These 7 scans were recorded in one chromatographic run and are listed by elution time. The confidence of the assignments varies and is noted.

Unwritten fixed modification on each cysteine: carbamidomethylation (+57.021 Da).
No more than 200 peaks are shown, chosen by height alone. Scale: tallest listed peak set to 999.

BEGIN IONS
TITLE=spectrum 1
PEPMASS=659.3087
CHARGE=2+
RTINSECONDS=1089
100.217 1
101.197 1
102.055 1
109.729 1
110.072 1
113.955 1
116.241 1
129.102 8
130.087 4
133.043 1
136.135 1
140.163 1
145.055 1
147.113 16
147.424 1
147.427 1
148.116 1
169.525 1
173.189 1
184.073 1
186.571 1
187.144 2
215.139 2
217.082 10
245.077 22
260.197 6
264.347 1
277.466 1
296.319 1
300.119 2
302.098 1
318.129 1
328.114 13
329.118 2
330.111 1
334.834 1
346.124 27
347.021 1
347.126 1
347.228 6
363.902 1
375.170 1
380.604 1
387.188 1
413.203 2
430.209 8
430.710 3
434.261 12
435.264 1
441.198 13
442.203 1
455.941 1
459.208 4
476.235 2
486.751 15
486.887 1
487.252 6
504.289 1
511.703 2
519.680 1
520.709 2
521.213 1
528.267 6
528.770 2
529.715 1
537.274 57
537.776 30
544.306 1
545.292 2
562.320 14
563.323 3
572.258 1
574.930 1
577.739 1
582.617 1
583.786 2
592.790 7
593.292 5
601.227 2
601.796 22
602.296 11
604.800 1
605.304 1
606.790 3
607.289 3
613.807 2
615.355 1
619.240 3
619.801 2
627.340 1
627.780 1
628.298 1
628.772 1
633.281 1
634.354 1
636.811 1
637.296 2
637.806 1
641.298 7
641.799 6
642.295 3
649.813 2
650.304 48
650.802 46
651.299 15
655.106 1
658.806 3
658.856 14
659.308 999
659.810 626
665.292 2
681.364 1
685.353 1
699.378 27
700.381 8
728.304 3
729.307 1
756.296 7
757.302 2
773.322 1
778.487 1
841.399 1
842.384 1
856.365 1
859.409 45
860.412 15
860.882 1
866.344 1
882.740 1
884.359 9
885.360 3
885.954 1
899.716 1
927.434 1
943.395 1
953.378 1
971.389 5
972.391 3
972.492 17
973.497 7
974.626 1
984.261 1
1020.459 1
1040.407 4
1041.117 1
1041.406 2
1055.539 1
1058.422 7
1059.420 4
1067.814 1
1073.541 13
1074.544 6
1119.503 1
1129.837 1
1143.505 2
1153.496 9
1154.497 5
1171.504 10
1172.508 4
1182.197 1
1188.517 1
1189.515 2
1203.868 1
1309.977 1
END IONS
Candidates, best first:
  DETLCHQSSLK | 0.99
Elemental formula: C53H88N16O21S
Monoisotopic mass: 1316.6031 Da
Order not shown by the fragments: none
Peak assignments:
102.055	imm E
110.072	imm H
129.102	y1-H2O
130.087	y1-NH3
133.043	imm C(cam)
147.113	y1
148.116	y1 isotope
187.144	int. TL-CO
215.139	int. TL
217.082	a2
245.077	b2
260.197	y2
318.129	a3
328.114	b3-H2O
329.118	b3-H2O isotope
346.124	b3
347.126	b3 isotope
347.228	y3
375.170	int. TLC
430.209	y7^2+
430.710	y7^2+ isotope
434.261	y4
435.264	y4 isotope
441.198	b4-H2O
442.203	b4-H2O isotope
459.208	b4
486.751	y8^2+
487.252	y8^2+ isotope
520.709	b9-H2O^2+
521.213	b9-H2O^2+ isotope
528.267	y9-H2O^2+
528.770	y9-H2O^2+ isotope
529.715	b9^2+
537.274	y9^2+
537.776	y9^2+ isotope
544.306	y5-H2O
545.292	y5-NH3
562.320	y5
563.323	y5 isotope
577.739	b10-NH3^2+
592.790	y10-H2O^2+
593.292	y10-H2O^2+ isotope
601.227	b5-H2O
601.796	y10^2+
602.296	y10^2+ isotope
619.240	b5
650.304	prec-H2O^2+
650.802	prec-H2O^2+ isotope
651.299	prec-H2O^2+ 2nd isotope
659.308	prec^2+
659.810	prec^2+ isotope
681.364	y6-H2O
699.378	y6
700.381	y6 isotope
728.304	a6
729.307	a6 isotope
756.296	b6
757.302	b6 isotope
841.399	y7-H2O
842.384	y7-NH3
856.365	a7
859.409	y7
860.412	y7 isotope
866.344	b7-H2O
884.359	b7
885.360	b7 isotope
943.395	a8
953.378	b8-H2O
971.389	b8
972.391	b8 isotope
972.492	y8
973.497	y8 isotope
1040.407	b9-H2O
1041.406	b9-H2O isotope
1055.539	y9-H2O
1058.422	b9
1059.420	b9 isotope
1073.541	y9
1074.544	y9 isotope
1143.505	a10
1153.496	b10-H2O
1154.497	b10-H2O isotope
1171.504	b10
1172.508	b10 isotope

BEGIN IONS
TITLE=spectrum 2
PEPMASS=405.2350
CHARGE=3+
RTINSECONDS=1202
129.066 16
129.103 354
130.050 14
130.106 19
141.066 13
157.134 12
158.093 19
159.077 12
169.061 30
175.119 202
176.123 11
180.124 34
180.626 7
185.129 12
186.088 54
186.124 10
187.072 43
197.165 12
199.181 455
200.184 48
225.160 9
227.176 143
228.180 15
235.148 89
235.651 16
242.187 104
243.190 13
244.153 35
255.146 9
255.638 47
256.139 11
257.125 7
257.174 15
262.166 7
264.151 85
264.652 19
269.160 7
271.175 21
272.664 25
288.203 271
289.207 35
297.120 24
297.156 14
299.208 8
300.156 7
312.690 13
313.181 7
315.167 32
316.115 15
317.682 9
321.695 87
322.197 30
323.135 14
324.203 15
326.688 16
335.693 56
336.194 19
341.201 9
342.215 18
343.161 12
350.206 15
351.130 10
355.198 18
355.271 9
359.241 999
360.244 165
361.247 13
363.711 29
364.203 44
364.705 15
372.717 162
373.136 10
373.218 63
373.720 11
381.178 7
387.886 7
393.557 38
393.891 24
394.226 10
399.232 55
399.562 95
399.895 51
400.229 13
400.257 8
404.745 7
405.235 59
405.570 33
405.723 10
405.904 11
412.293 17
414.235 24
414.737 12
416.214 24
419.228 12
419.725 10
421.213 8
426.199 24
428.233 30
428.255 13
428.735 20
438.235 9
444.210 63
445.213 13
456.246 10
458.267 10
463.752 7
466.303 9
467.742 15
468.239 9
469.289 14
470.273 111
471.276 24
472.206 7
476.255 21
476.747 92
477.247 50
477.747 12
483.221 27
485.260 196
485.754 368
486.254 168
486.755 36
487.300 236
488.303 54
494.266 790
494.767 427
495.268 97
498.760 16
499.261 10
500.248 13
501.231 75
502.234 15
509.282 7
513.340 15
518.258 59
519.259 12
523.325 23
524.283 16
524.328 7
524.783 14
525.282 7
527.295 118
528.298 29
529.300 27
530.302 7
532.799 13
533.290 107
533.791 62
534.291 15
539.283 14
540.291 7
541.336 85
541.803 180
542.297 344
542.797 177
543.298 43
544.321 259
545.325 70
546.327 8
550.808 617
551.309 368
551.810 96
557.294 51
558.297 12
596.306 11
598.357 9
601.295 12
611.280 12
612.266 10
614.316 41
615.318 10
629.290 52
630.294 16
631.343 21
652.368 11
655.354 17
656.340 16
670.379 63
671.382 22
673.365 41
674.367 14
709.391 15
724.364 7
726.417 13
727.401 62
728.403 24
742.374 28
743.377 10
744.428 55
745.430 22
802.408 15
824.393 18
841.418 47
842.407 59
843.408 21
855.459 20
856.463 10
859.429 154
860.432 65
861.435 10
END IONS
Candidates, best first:
  LLKGEEGQALR | 0.99
Elemental formula: C52H92N16O17
Monoisotopic mass: 1212.6826 Da
Order not shown by the fragments: none
Peak assignments:
157.134	int. AL-CO
158.093	y1-NH3
159.077	int. GE-CO
169.061	int. GE-H2O
175.119	y1
176.123	y1 isotope
180.124	y3^2+
180.626	y3^2+ isotope
185.129	int. AL
186.088	int. GQ
186.124	int. KG
187.072	int. GE
199.181	a2
200.184	a2 isotope
227.176	b2
228.180	b2 isotope
242.187	int. LK
243.190	int. LK isotope
244.153	y4^2+
257.125	int. GQA
262.166	b5-H2O^2+
264.151	y5-NH3^2+
264.652	y5-NH3^2+ isotope
271.175	b5^2+
272.664	y5^2+
288.203	y2
289.207	y2 isotope
297.156	int. KGE-H2O
299.208	int. LKG
315.167	int. KGE
316.115	int. GEE
326.688	b6-H2O^2+
335.693	b6^2+
336.194	b6^2+ isotope
342.215	y3-NH3
355.198	b7-H2O^2+
355.271	b3
359.241	y3
360.244	y3 isotope
361.247	y3 2nd isotope
364.203	b7^2+
364.705	b7^2+ isotope
373.136	int. GEEG
399.232	prec-H2O^3+
399.562	prec-NH3^3+
399.895	prec-NH3^3+ isotope
400.229	prec-NH3^3+ 2nd isotope
405.235	prec^3+
405.570	prec^3+ isotope
405.904	prec^3+ 2nd isotope
412.293	b4
419.228	b8-H2O^2+
421.213	y8-H2O^2+
428.233	b8^2+
428.735	b8^2+ isotope
444.210	int. KGEE
445.213	int. KGEE isotope
463.752	b9^2+
469.289	y4-H2O
470.273	y4-NH3
471.276	y4-NH3 isotope
485.260	y9-H2O^2+
485.754	y9-NH3^2+
486.254	y9-NH3^2+ isotope
486.755	y9-NH3^2+ 2nd isotope
487.300	y4
488.303	y4 isotope
494.266	y9^2+
494.767	y9^2+ isotope
495.268	y9^2+ 2nd isotope
513.340	a5
523.325	b5-H2O
524.328	b5-H2O isotope
527.295	y5-NH3
528.298	y5-NH3 isotope
541.336	b5
541.803	y10-H2O^2+
542.297	y10-NH3^2+
542.797	y10-NH3^2+ isotope
543.298	y10-NH3^2+ 2nd isotope
544.321	y5
545.325	y5 isotope
546.327	y5 2nd isotope
550.808	y10^2+
551.309	y10^2+ isotope
551.810	y10^2+ 2nd isotope
652.368	b6-H2O
655.354	y6-H2O
656.340	y6-NH3
670.379	b6
671.382	b6 isotope
673.365	y6
674.367	y6 isotope
709.391	b7-H2O
727.401	b7
728.403	b7 isotope
802.408	y7
841.418	y8-H2O
842.407	y8-NH3
843.408	y8-NH3 isotope
855.459	b8
856.463	b8 isotope
859.429	y8
860.432	y8 isotope
861.435	y8 2nd isotope

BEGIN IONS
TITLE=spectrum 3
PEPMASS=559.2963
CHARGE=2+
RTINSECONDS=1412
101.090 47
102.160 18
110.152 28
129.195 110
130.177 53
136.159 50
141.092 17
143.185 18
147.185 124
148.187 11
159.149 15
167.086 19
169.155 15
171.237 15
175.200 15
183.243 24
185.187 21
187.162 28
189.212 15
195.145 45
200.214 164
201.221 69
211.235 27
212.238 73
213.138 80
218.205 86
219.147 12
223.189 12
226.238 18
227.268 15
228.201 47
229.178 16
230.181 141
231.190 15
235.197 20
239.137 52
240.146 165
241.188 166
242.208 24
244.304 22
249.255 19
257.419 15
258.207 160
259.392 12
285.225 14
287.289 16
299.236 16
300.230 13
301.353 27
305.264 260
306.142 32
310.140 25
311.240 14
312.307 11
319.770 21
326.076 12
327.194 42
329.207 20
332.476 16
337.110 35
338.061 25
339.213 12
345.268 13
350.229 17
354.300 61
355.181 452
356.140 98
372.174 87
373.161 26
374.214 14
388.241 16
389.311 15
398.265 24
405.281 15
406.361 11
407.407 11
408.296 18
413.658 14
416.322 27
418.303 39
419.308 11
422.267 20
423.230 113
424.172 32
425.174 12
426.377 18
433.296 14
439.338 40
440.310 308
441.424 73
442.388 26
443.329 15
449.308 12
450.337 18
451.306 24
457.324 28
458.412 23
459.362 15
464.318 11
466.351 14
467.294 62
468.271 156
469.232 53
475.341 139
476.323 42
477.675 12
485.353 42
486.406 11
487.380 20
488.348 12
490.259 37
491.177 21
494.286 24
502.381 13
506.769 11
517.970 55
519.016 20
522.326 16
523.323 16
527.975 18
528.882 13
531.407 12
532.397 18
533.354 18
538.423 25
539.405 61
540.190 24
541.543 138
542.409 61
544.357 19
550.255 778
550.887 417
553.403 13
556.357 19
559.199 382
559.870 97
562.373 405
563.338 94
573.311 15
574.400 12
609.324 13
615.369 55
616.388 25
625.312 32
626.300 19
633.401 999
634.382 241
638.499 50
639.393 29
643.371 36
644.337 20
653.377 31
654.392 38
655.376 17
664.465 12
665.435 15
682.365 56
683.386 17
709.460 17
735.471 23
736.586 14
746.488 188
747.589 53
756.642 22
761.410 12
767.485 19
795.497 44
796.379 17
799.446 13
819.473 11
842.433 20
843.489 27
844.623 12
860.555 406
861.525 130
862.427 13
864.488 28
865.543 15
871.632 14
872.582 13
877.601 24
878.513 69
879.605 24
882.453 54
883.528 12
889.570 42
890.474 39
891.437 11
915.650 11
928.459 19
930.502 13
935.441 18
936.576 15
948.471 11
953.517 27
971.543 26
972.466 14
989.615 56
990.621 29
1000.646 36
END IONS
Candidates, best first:
  QENIASGISAK | 0.60
Peak assignments:
796.379	b8-NH3

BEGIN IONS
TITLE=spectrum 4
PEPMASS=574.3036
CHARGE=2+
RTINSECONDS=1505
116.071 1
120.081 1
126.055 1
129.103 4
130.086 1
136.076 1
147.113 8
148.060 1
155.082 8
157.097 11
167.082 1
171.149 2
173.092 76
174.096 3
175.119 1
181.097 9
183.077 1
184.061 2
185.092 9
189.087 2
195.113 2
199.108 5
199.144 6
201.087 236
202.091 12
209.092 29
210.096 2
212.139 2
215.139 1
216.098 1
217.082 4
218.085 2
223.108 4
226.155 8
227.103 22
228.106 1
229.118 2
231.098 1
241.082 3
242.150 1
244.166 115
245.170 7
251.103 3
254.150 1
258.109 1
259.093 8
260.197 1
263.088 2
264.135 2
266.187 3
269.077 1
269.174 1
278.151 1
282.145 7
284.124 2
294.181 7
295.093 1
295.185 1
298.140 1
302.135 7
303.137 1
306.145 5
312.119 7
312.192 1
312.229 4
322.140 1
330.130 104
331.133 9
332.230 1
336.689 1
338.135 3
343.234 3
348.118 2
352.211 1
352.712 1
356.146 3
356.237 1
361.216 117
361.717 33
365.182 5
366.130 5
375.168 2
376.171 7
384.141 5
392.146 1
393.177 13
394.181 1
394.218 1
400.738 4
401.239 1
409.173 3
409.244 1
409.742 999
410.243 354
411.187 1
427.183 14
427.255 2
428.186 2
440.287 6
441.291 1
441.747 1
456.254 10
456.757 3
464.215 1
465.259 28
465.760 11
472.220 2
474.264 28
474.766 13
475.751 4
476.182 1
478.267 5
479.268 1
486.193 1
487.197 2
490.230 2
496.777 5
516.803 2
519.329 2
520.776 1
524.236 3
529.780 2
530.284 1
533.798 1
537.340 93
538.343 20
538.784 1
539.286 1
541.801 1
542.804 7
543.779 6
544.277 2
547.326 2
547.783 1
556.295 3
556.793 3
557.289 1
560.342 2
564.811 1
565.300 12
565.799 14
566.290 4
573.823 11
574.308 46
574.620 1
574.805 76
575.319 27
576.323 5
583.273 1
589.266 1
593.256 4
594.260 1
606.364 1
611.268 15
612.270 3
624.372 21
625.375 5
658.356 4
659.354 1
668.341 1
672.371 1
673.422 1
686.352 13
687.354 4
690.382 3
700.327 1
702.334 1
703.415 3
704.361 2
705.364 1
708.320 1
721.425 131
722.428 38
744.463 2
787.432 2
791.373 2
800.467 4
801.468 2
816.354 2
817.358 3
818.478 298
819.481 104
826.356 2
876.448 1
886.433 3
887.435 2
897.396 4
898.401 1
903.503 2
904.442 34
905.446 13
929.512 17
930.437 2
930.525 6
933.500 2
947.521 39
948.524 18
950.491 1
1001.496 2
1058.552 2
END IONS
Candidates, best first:
  AEEPPSPPVPK | 0.99
Elemental formula: C52H82N12O17
Monoisotopic mass: 1146.5921 Da
Order not shown by the fragments: none
Peak assignments:
129.103	y1-H2O
130.086	y1-NH3
147.113	y1
157.097	int. PS-CO
167.082	int. PS-H2O
173.092	a2
174.096	a2 isotope
183.077	b2-H2O
185.092	int. PS
195.113	int. PP
199.108	int. EP-CO
201.087	b2
202.091	b2 isotope
209.092	int. EP-H2O
210.096	int. EP-H2O isotope
226.155	y2-H2O
227.103	int. EP
228.106	int. EP isotope
231.098	int. EE-CO
241.082	int. EE-H2O
244.166	y2
245.170	y2 isotope
259.093	int. EE
264.135	int. PPS-H2O
269.174	y5^2+
282.145	int. PPS
294.181	int. PPV
295.185	int. PPV isotope
302.135	a3
303.137	a3 isotope
312.119	b3-H2O
330.130	b3
331.133	b3 isotope
338.135	int. EEP-H2O
343.234	y3
352.211	y7-H2O^2+
352.712	y7-H2O^2+ isotope
356.146	int. EEP
361.216	y7^2+
361.717	y7^2+ isotope
400.738	y8-H2O^2+
401.239	y8-H2O^2+ isotope
409.173	b4-H2O
409.742	y8^2+
410.243	y8^2+ isotope
411.187	int. EPPS
427.183	b4
428.186	b4 isotope
440.287	y4
441.291	y4 isotope
465.259	y9-H2O^2+
465.760	y9-H2O^2+ isotope
474.264	y9^2+
474.766	y9^2+ isotope
478.267	int. PSPPV
479.268	int. PSPPV isotope
524.236	b5
529.780	y10-H2O^2+
530.284	y10-H2O^2+ isotope
537.340	y5
538.343	y5 isotope
538.784	y10^2+
539.286	y10^2+ isotope
565.300	prec-H2O^2+
565.799	prec-H2O^2+ isotope
574.308	prec^2+
575.319	int. PPSPPV
576.323	int. PPSPPV isotope
583.273	a6
593.256	b6-H2O
594.260	b6-H2O isotope
606.364	y6-H2O
611.268	b6
612.270	b6 isotope
624.372	y6
625.375	y6 isotope
703.415	y7-H2O
708.320	b7
721.425	y7
722.428	y7 isotope
800.467	y8-H2O
801.468	y8-H2O isotope
818.478	y8
819.481	y8 isotope
876.448	a9
886.433	b9-H2O
887.435	b9-H2O isotope
904.442	b9
905.446	b9 isotope
929.512	y9-H2O
947.521	y9
948.524	y9 isotope
1001.496	b10
1058.552	y10-H2O

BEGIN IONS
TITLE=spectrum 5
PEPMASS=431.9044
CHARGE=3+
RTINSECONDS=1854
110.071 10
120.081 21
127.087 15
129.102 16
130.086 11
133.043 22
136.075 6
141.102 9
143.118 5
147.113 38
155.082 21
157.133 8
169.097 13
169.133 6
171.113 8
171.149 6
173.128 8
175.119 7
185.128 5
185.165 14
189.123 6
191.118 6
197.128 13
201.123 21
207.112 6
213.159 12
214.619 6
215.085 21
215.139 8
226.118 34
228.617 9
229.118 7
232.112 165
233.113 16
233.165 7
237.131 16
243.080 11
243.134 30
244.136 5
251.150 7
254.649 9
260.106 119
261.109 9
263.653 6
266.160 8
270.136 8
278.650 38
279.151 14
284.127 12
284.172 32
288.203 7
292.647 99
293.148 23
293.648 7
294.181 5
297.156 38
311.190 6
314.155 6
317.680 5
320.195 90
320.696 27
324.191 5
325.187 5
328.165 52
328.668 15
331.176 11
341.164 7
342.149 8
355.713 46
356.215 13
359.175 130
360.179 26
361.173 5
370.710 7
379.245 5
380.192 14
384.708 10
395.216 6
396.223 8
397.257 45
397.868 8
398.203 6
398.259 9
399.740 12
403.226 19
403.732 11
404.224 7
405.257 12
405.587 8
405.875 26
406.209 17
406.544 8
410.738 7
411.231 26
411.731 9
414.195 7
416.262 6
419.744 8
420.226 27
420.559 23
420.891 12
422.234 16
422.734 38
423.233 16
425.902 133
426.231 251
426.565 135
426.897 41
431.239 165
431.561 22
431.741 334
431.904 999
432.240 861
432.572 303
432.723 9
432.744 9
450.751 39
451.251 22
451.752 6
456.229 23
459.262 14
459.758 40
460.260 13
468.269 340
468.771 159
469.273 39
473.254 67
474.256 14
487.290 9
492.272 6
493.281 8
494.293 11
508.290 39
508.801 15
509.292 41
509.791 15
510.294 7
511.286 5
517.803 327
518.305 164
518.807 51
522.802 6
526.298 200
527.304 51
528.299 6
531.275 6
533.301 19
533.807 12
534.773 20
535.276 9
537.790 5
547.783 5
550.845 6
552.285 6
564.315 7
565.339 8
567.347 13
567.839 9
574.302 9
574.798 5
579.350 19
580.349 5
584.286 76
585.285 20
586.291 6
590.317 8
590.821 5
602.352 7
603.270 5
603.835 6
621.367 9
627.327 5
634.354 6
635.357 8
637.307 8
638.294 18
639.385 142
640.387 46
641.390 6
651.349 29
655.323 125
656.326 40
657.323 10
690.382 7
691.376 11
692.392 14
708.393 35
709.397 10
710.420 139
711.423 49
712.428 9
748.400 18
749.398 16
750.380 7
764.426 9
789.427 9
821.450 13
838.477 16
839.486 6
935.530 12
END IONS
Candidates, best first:
  CVVPQAIELHK | 0.99
Elemental formula: C57H96N16O16S
Monoisotopic mass: 1292.6911 Da
Order not shown by the fragments: C1-V2
Peak assignments:
110.071	imm H
129.102	y1-H2O
130.086	y1-NH3
133.043	a1
147.113	y1
157.133	int. AI-CO
169.133	int. VP-CO
185.128	int. AI
197.128	int. VP
215.139	int. IE-CO
226.118	int. PQ
232.112	a2
233.113	a2 isotope
243.134	int. IE
244.136	int. IE isotope
251.150	int. LH
254.649	y4-H2O^2+
260.106	b2
261.109	b2 isotope
263.653	y4^2+
266.160	y2-H2O
284.172	y2
297.156	int. PQA
311.190	y5-H2O^2+
320.195	y5^2+
320.696	y5^2+ isotope
325.187	int. VPQ
331.176	a3
341.164	b3-H2O
355.713	y6^2+
356.215	int. IEL
359.175	b3
360.179	b3 isotope
379.245	y3-H2O
380.192	int. ELH
396.223	int. VPQA
397.257	y3
398.259	y3 isotope
410.738	y7-H2O^2+
411.231	y7-NH3^2+
411.731	y7-NH3^2+ isotope
419.744	y7^2+
425.902	prec-H2O^3+
426.231	prec-NH3^3+
426.565	prec-NH3^3+ isotope
426.897	prec-NH3^3+ 2nd isotope
431.904	prec^3+
432.240	prec^3+ isotope
432.572	prec^3+ 2nd isotope
456.229	b4
459.262	y8-H2O^2+
459.758	y8-NH3^2+
460.260	y8-NH3^2+ isotope
468.269	y8^2+
468.771	y8^2+ isotope
469.273	y8^2+ 2nd isotope
508.290	y4-H2O
508.801	y9-H2O^2+
509.292	y9-NH3^2+
509.791	y9-NH3^2+ isotope
510.294	y9-NH3^2+ 2nd isotope
517.803	y9^2+
518.305	y9^2+ isotope
518.807	y9^2+ 2nd isotope
526.298	y4
527.304	y4 isotope
574.302	b10^2+
584.286	b5
585.285	b5 isotope
586.291	b5 2nd isotope
621.367	y5-H2O
627.327	a6
637.307	b6-H2O
638.294	b6-NH3
639.385	y5
640.387	y5 isotope
641.390	y5 2nd isotope
655.323	b6
656.326	b6 isotope
657.323	b6 2nd isotope
710.420	y6
711.423	y6 isotope
712.428	y6 2nd isotope
821.450	y7-NH3
838.477	y7
839.486	y7 isotope
935.530	y8

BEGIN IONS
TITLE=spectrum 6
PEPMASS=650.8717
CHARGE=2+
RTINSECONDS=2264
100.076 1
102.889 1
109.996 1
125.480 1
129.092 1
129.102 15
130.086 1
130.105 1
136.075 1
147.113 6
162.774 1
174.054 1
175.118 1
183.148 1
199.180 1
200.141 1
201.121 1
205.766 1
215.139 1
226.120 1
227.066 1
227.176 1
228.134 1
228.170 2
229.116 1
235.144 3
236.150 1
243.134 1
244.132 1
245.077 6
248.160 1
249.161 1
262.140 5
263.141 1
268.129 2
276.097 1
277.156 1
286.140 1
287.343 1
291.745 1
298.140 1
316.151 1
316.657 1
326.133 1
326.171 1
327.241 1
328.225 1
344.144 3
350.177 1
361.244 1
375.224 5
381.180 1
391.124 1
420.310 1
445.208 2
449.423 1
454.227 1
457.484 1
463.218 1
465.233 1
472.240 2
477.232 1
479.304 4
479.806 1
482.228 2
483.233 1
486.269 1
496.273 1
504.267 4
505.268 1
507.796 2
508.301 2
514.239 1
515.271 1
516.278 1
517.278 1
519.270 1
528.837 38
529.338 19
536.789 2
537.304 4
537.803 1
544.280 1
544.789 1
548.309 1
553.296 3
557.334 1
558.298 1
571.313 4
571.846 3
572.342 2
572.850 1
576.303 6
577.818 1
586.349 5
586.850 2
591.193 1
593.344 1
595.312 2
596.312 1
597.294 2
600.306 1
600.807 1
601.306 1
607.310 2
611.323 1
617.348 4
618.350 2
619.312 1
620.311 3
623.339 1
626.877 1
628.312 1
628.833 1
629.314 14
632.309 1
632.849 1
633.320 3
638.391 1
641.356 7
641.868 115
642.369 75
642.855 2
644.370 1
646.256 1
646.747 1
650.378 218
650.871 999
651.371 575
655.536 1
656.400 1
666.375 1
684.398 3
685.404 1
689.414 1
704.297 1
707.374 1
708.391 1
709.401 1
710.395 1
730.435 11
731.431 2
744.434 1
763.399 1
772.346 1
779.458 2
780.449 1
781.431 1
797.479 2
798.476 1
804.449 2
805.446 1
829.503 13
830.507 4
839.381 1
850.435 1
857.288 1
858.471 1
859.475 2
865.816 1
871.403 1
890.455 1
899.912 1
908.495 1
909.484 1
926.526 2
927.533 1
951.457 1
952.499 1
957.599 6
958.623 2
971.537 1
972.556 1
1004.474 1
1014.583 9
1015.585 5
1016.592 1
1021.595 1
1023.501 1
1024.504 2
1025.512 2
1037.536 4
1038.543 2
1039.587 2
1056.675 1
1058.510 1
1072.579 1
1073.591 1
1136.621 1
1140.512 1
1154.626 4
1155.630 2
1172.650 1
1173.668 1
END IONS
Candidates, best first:
  EDVKVLIELDK | 0.99
Elemental formula: C58H101N13O20
Monoisotopic mass: 1299.7286 Da
Order not shown by the fragments: none
Peak assignments:
129.102	y1-H2O
130.086	y1-NH3
130.105	y1-H2O isotope
147.113	y1
199.180	int. LI-CO
215.139	int. IE-CO
227.066	b2-H2O
227.176	int. LI
228.170	int. VK
229.116	int. LD
243.134	int. IE
244.132	y2-H2O
245.077	b2
262.140	y2
263.141	y2 isotope
277.156	b5-H2O^2+
316.151	a3
326.133	b3-H2O
327.241	int. VKV
344.144	b3
375.224	y3
454.227	b4-H2O
472.240	b4
479.304	y8^2+
479.806	y8^2+ isotope
504.267	y4
505.268	y4 isotope
528.837	y9^2+
529.338	y9^2+ isotope
553.296	b5-H2O
571.313	b5
577.818	b10^2+
586.349	y10^2+
586.850	y10^2+ isotope
617.348	y5
618.350	y5 isotope
641.868	prec-H2O^2+
642.369	prec-H2O^2+ isotope
650.871	prec^2+
651.371	prec^2+ isotope
656.400	a6
684.398	b6
685.404	b6 isotope
730.435	y6
780.449	b7-NH3
797.479	b7
798.476	b7 isotope
829.503	y7
830.507	y7 isotope
926.526	b8
927.533	b8 isotope
957.599	y8
1021.595	b9-H2O
1056.675	y9
1136.621	b10-H2O
1154.626	b10
1155.630	b10 isotope

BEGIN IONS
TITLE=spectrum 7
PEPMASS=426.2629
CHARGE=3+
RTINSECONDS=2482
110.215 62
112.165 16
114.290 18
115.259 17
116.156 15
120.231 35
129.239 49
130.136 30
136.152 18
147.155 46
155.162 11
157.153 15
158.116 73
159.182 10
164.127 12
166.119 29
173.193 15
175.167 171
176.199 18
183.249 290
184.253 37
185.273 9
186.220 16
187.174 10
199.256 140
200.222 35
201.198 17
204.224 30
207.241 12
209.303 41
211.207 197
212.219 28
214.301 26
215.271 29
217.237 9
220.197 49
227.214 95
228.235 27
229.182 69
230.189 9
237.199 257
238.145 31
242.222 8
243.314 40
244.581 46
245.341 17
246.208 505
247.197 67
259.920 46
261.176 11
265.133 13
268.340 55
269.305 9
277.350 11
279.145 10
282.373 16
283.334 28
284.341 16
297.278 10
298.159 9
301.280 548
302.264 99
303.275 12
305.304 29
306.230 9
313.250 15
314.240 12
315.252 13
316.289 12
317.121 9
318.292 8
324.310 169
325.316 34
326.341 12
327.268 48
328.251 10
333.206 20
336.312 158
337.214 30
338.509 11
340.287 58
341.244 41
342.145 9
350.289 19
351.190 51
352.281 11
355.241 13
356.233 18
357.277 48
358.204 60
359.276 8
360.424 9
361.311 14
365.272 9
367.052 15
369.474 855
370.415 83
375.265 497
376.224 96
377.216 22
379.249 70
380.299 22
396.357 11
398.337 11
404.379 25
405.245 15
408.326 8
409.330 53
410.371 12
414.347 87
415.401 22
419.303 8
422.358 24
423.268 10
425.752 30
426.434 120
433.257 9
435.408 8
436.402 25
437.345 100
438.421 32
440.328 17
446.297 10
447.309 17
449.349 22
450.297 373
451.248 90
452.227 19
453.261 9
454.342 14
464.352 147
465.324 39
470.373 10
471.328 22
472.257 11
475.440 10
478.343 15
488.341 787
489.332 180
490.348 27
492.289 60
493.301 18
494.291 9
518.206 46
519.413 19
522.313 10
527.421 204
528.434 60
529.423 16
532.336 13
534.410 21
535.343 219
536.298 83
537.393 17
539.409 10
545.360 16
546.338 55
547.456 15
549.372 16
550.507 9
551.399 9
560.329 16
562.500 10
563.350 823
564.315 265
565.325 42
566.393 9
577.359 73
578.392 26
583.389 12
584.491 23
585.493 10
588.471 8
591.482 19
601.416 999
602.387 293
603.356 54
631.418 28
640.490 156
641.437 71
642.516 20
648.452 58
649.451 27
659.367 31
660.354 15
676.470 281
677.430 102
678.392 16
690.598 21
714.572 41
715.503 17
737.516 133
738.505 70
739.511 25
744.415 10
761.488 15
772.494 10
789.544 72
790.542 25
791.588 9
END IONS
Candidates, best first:
  VHVNLLLIEAR | 0.60
Peak assignments: none made

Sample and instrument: Experimental condition: run type: standard. Fragment ions were generated by HCD. Material: synthetic peptides.